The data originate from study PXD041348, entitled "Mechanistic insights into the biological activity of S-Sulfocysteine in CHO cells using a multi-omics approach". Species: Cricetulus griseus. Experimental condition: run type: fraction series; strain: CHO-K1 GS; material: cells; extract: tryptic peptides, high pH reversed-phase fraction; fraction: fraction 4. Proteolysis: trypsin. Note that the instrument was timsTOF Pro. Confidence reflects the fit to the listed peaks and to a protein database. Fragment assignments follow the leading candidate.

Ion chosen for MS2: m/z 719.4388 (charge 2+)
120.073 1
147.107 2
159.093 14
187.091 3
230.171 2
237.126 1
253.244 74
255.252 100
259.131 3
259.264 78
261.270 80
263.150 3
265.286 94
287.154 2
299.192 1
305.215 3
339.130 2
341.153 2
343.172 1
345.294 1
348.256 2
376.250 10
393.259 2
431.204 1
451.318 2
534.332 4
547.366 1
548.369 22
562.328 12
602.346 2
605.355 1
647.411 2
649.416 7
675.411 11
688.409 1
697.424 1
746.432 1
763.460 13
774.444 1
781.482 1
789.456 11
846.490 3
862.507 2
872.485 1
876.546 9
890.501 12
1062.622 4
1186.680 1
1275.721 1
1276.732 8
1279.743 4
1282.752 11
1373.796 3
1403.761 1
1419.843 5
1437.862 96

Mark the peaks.
y1 +K(+304.21) 451.318; y2 +P 548.369; y3 +T 649.416; y4 +N 763.460; y5 +I 876.546; y6 +W 1062.622; b1 +(+304.21)-A 376.250; b2 +W 562.328; b3 +I 675.411; b4 +N 789.456; b5 +T 890.501; y4-NH3 746.432; b5-H2O 872.485; a1 348.256; a2 534.332; a3 647.411; a5 862.507; parent 1437.862; immonium W 159.093; intact tag 305.215

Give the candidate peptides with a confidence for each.
(+304.21)-AWINTPK(+304.21)
ID confidence: 99%

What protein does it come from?
Peroxiredoxin-1 (PRDX1, Q9JKY1), residues 86 to 92; it is shared, with other genes numbering 4.

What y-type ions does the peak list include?
y1, y2, y3, y4, y5 and y6.